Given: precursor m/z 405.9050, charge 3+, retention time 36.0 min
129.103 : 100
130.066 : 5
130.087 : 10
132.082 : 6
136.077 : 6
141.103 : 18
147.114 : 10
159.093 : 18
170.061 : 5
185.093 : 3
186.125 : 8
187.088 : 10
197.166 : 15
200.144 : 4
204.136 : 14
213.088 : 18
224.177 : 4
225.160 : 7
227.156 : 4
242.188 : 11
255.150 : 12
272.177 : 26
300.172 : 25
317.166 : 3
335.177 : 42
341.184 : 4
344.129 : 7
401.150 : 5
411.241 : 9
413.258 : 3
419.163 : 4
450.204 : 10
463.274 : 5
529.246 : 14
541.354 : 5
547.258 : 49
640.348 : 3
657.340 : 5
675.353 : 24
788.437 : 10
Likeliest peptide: KLWLKPDMGK
How sure: 99%
Mods: none
Explained intensity: 82%
Protein: Rabphilin-3A (RPH3A, Q9Y2J0)
Protein's organism: Homo sapiens
Measured neutral mass: 1214.693 Da
Ions assigned:
129.103 y1-H2O
130.087 y1-NH3
147.114 y1
159.093 immonium W
185.093 internal-PD-CO
186.125 y2-H2O
204.136 y2
213.088 internal-PD
224.177 b2-H2O
225.160 b2-NH3
242.188 b2
272.177 internal-LW-CO
300.172 internal-LW
317.166 y3-H2O
335.177 y3
341.184 internal-KPD
344.129 internal-PDM
401.150 internal-PDMG
411.241 b3-NH3
413.258 internal-LWL
450.204 y4
529.246 y5-H2O
541.354 b4
547.258 y5
657.340 y6-H2O
675.353 y6
788.437 y7

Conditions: Organism: Homo sapiens. Fragmentation was carried out by HCD.